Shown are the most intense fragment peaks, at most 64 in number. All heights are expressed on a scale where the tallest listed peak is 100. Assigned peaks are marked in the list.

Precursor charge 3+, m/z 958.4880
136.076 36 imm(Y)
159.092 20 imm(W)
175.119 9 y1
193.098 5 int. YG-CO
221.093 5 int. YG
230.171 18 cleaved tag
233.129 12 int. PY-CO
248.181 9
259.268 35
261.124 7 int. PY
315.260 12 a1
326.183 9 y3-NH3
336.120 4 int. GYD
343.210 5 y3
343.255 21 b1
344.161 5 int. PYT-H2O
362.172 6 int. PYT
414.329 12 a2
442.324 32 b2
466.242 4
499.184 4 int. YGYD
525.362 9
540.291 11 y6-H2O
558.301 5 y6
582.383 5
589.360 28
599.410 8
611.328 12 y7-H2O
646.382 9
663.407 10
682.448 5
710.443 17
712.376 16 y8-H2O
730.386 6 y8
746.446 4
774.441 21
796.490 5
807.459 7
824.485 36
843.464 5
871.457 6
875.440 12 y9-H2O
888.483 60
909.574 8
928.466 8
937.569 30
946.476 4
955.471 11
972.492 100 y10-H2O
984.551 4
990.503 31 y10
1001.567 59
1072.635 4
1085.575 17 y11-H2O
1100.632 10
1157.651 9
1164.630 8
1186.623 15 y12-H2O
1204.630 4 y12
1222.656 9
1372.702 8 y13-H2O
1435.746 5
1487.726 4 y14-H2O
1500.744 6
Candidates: {"[TMT6plex]-IVMGQNLYGYDWTLPYTAGGTPAR": "90%"}
Chemical formula: C129[13C]4H198N31[15N]O37S
Matched intensity: 50%

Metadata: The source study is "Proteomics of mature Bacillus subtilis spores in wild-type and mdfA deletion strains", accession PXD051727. The sample was obtained from Bacillus subtilis PY79. Sample details: strain: PY79; material: mature spores; extract: high pH reversed-phase peptide fraction; fraction: 6. Proteolytic enzyme: trypsin. Instrument for these spectra: Orbitrap Fusion.